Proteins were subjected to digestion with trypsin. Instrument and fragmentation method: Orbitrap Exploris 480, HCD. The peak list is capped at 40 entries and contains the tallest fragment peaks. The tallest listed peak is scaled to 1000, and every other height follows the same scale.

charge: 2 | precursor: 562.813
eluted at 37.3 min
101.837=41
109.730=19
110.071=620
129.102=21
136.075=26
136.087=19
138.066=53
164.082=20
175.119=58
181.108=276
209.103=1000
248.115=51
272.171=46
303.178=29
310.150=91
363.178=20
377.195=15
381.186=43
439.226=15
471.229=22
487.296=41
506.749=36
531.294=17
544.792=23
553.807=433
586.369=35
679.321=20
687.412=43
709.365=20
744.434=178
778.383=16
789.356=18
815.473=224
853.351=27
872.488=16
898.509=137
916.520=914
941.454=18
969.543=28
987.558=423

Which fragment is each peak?
m/z 175.119: y1
m/z 303.178: y3
m/z 487.296: y5
m/z 586.369: y6
m/z 687.412: y7
m/z 744.434: y8
m/z 815.473: y9
m/z 916.520: y10
m/z 987.558: y11
m/z 209.103: b2
m/z 310.150: b3
m/z 381.186: b4
m/z 709.365: b8
m/z 898.509: y10-18
m/z 969.543: y11-18
m/z 363.178: b4-18
m/z 181.108: a2
m/z 553.807: p-18^2+
m/z 110.071: Imm-H

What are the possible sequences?
HATAGTVAIGAR (99%)

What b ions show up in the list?
b2, b3, b4 and b8.

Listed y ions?
y1, y3, y5, y6, y7, y8, y9, y10 and y11.

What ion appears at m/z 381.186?
That peak, m/z 381.186, is b4: the first 4 residues (HATA), charge 1+.